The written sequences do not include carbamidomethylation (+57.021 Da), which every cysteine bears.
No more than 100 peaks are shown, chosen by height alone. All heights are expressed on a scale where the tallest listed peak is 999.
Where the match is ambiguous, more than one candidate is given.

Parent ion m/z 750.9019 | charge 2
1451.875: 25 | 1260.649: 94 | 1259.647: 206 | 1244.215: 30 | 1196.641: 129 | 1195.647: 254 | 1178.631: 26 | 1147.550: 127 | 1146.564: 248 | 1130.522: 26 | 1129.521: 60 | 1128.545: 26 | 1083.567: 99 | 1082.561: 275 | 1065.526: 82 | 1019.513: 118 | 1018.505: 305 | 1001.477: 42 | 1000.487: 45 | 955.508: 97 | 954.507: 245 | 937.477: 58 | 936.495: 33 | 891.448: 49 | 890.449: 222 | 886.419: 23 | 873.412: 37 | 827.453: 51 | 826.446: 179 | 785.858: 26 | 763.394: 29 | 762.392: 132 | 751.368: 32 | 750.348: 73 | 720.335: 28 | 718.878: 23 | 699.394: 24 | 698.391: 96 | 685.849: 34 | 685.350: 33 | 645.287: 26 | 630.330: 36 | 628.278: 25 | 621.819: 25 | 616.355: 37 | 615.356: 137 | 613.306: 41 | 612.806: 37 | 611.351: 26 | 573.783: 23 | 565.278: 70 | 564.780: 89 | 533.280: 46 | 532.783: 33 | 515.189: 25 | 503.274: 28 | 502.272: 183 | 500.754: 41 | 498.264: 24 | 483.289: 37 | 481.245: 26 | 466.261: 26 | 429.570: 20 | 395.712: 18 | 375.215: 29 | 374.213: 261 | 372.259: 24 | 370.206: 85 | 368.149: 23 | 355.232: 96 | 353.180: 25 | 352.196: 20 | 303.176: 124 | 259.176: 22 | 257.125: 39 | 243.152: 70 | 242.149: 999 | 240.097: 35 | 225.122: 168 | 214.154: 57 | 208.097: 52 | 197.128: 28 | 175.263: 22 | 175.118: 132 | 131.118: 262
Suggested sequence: LQIQQQM[+15.9949]LQAQR (99%)
PTMs: oxidation on M7; Elemental formula: C62H109N21O20S; Calculated monoisotopic mass: 1499.7878 Da; Error: +0.9 ppm; Backbone bonds with an ion: 10 of 11; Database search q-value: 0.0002; Protein's organism: Homo sapiens; Precursor neutral mass: 1499.789 Da
Assignments:
175.12 y1
214.15 a2
225.12 b2-NH3
242.15 b2
243.15 b2 iso1
257.13 internal QQ
303.18 y2
355.23 b3
370.21 internal QIQ
374.21 y3
375.22 y3 iso1
466.26 b4-NH3
483.29 b4
498.26 internal QIQQ
502.27 y4
503.27 y4 iso1
573.78 y9(2+)
611.35 b5
615.36 y5
616.36 y5 iso1
621.82 y10-NH3(2+)
630.33 y10(2+)
685.85 y11-NH3(2+)
698.39 y6-CH4SO
699.39 y6-CH4SO iso1
762.39 y6
763.39 y6 iso1
826.45 y7-CH4SO
827.45 y7-CH4SO iso1
890.45 y7
891.45 y7 iso1
954.51 y8-CH4SO
955.51 y8-CH4SO iso1
1001.48 y8-NH3
1018.51 y8
1019.51 y8 iso1
1082.56 y9-CH4SO
1083.57 y9-CH4SO iso1
1146.56 y9
1195.65 y10-CH4SO
1196.64 y10-CH4SO iso1
1259.65 y10
1260.65 y10 iso1

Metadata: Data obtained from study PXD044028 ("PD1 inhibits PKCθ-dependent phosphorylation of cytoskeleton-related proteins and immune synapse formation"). The sample originates from Homo sapiens. Conditions of this sample: material: primary CD4 T cells; extract: anti-PKCθ immunoprecipitation. Enzyme used for proteolysis: trypsin.